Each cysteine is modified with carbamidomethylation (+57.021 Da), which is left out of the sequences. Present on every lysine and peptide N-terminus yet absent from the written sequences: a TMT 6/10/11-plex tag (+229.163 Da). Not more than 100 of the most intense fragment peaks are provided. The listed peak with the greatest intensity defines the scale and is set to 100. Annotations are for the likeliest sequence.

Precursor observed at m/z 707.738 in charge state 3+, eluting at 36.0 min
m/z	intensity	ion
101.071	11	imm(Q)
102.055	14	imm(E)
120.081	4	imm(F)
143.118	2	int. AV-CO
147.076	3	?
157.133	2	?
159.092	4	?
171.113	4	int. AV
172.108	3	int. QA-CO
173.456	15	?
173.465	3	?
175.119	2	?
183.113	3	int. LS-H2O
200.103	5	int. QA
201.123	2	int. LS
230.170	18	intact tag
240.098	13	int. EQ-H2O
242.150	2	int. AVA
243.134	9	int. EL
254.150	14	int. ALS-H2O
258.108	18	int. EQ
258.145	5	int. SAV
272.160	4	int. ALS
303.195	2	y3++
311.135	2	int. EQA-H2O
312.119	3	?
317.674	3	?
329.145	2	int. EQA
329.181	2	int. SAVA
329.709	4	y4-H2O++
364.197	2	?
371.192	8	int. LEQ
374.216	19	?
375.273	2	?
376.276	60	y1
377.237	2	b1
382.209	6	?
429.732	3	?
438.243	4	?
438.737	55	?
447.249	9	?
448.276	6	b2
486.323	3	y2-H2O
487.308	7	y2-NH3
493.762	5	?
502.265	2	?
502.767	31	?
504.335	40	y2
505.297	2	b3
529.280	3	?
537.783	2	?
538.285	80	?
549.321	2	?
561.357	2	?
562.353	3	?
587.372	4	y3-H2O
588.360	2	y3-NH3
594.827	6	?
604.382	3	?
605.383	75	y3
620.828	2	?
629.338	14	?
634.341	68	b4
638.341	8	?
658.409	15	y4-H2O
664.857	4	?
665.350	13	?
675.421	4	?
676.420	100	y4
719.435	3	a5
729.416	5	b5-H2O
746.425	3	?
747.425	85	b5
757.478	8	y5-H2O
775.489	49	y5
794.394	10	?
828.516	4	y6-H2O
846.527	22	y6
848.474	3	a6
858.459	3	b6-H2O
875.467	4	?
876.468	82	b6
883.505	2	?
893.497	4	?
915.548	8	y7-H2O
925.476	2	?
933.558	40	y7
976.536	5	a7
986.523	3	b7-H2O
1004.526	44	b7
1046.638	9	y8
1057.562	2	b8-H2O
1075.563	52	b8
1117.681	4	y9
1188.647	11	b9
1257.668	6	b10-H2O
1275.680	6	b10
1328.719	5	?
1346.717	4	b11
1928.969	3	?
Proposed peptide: FAGELEQALSAVATQK (confidence 99%)
PTMs: only the fixed ones
Chemical formula: C89[13C]8H159N21[15N]2O29
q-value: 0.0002
Measured neutral mass: 2120.192 Da
Stretches of unproven order: none

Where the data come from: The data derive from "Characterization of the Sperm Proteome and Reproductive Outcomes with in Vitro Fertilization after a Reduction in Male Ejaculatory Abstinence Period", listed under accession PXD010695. Sample organism: Homo sapiens. The sample: material: sperm from semen; clinical group: normal. The protease used was trypsin. The measurements used Orbitrap Fusion as the mass spectrometer and HCD for fragmentation.